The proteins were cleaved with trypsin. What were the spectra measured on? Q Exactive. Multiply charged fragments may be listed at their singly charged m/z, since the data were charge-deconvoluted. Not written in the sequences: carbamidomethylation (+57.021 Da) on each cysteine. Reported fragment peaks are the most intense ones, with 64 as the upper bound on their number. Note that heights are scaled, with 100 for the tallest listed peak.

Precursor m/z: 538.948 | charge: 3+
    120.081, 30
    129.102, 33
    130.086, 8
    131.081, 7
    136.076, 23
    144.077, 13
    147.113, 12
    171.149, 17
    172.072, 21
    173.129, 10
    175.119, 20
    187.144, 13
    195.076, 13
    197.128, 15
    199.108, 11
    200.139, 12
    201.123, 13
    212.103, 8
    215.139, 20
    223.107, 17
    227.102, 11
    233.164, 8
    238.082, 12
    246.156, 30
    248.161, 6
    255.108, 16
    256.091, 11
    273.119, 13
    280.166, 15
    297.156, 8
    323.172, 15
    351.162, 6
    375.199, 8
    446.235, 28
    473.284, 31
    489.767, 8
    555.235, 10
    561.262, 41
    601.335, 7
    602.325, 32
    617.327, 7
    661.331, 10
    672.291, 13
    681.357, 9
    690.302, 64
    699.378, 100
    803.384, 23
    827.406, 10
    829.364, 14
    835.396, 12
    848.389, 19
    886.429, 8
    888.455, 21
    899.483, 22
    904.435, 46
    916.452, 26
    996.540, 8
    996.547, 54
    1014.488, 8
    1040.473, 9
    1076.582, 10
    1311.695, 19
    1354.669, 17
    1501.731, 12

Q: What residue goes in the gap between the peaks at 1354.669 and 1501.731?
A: Between the peaks lies a gap of 147.062, matching phenylalanine (F), for which the residue mass is 147.068.

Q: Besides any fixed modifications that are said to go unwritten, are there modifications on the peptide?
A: No modifications to list.

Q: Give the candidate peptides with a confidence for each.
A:
  LFERDPSAPEAINR (99%)

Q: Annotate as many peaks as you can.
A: [(699.38, "y6"), (602.33, "y5"), (473.28, "y4"), (120.08, "imm F"), (916.45, "b8"), (888.46, "a8"), (175.12, "y1"), (1354.67, "y12"), (1501.73, "y13"), (661.33, "b5"), (827.41, "b7-H2O"), (233.16, "a2")]

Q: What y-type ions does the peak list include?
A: y1, y4, y5, y6, y12 and y13.

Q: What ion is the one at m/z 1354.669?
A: m/z 1354.669 corresponds to y12, i.e. the last 12 residues (ERDPSAPEAINR), charge 1+.

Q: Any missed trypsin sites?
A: Cleavage was missed after R4, for a total of 1.